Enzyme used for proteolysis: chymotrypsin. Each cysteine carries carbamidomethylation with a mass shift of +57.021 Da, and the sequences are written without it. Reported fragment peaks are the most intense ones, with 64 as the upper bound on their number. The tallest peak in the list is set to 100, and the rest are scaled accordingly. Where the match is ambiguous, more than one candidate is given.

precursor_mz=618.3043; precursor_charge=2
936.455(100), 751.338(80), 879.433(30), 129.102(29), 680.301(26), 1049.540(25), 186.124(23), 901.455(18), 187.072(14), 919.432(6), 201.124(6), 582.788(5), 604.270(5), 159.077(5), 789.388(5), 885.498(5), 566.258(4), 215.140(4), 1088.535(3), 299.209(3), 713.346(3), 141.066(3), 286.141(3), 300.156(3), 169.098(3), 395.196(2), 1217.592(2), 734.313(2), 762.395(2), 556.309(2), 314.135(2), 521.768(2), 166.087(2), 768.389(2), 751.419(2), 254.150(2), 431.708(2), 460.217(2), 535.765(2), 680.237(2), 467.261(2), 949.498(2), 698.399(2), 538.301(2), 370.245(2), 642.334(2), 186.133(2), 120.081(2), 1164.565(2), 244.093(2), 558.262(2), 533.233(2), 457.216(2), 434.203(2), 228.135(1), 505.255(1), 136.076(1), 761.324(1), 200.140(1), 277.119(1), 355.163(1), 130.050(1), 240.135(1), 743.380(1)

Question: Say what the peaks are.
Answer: 120.081 = immonium F, 159.077 = a2, 166.087 = y1, 186.124 = internal GK, 187.072 = b2, 200.140 = internal KA, 277.119 = y2-H2O, 286.141 = internal DIG, 299.209 = internal IGK, 300.156 = b3, 370.245 = internal IGKA, 431.708 = y7-NH3^2, 434.203 = y3-NH3, 457.216 = internal ANDR, 460.217 = y8-NH3^2, 467.261 = b5-H2O, 535.765 = b10^2, 538.301 = b6-H2O, 556.309 = b6, 566.258 = y4, 582.788 = y10^2, 680.301 = y5, 734.313 = y6-NH3, 751.338 = y6, 879.433 = y7, 919.432 = y8-NH3, 936.455 = y8, 1049.540 = y9, 1164.565 = y10

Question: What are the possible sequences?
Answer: ADIGKANDREF
How sure: secure, 99%
Also possible: none

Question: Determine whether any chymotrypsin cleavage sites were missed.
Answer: The peptide contains none.

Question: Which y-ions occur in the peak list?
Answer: y1, y4, y5, y6, y7, y8, y9 and y10.